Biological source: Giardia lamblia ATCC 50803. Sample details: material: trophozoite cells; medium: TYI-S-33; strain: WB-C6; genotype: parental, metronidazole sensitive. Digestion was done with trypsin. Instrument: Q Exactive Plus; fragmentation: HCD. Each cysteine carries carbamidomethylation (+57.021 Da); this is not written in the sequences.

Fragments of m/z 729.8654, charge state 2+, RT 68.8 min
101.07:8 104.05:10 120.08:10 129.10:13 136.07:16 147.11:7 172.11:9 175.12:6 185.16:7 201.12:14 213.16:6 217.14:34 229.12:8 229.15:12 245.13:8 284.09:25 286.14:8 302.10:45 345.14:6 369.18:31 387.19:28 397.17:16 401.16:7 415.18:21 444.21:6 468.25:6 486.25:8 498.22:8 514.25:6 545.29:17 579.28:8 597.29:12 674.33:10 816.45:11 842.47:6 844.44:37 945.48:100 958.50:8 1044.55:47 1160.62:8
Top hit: EGDIVTIGECRPL
Confidence: 99%
Modified residues: only the fixed ones | Theoretical neutral mass: 1457.7184 Da | Matched intensity: 65% | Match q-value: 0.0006 | Protein: Ribosomal protein S11 (GL50803_0014827, A8BVU0) | Residues: 117-129 | Protein's organism: Giardia intestinalis | Order taken from the database: E1-D3, I7-G8, C10-R11, P12-L13
Peaks accounted for: {"internal IV-CO": 185.16, "internal VT": 201.12, "internal IV": 213.16, "internal DI": 229.12, "y2": 229.15, "b3-H2O": 284.09, "internal GDI": 286.14, "b3": 302.10, "a4": 387.19, "b4-H2O": 397.17, "b4": 415.18, "a5": 486.25, "b5": 514.25, "y4": 545.29, "b6-H2O": 597.29, "y5": 674.33, "y7": 844.44, "y8": 945.48, "y9": 1044.55}